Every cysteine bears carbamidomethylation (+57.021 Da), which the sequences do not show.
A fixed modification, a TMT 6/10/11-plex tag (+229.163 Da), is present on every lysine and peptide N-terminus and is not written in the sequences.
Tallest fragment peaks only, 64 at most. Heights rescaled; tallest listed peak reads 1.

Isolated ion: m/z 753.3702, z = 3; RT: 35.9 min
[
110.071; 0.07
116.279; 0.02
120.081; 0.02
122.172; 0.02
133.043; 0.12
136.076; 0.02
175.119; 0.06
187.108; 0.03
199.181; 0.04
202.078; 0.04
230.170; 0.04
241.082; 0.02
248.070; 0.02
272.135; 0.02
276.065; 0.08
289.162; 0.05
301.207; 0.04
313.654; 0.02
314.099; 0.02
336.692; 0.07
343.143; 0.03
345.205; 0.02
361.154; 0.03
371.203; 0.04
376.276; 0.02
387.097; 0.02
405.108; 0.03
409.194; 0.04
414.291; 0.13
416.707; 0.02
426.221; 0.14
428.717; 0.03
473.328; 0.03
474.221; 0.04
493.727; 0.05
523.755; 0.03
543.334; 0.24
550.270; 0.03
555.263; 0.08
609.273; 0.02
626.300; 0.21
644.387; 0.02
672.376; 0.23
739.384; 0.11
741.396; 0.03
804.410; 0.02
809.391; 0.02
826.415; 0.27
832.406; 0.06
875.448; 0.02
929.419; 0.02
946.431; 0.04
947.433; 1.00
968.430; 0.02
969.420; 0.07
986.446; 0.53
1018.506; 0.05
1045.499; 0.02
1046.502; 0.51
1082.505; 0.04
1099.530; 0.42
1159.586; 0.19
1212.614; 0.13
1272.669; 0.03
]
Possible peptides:
- AIEECDVIICSLAEHNR	90%
Mods: only the fixed ones | Chemical formula: C91[13C]4H157N26[15N]O32S2 | Calculated mass: 2257.1034 Da | Error: -6.5 ppm | Bond coverage: 16 of 16 | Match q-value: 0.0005 | Residues the ladder does not order: none
Ion assignments: 110.071: Imm-H, 133.043: Imm-C(cam), 175.119: y1, 230.170: cleaved tag, 248.070: internal CS, 272.135: y2-NH3, 276.065: internal CD, 289.162: y2, 301.207: b1, 313.654: y5++, 343.143: internal ICS-H2O, 361.154: internal ICS, 387.097: internal ECD-H2O, 405.108: internal ECD, 409.194: y3-NH3, 414.291: b2, 426.221: y3, 493.727: y8++, 543.334: b3, 550.270: y9++, 555.263: y4, 609.273: y5-NH3, 626.300: y5, 672.376: b4, 739.384: y6, 804.410: a5, 809.391: y7-NH3, 826.415: y7, 832.406: b5, 929.419: b6-H2O, 947.433: b6, 968.430: y8-H2O, 969.420: y8-NH3, 986.446: y8, 1018.506: a7, 1046.502: b7, 1082.505: y9-NH3, 1099.530: y9, 1159.586: b8, 1212.614: y10, 1272.669: b9

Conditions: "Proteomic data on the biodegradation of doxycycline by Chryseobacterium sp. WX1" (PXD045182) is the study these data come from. Taxon: Chryseobacterium sp. P567. Conditions of this sample: strain: WX1; material: cells; time: 24 h; medium: doxycycline degradation medium. The digesting enzyme was trypsin. The instrument in this experiment was Orbitrap Exploris 480; ions were fragmented by HCD.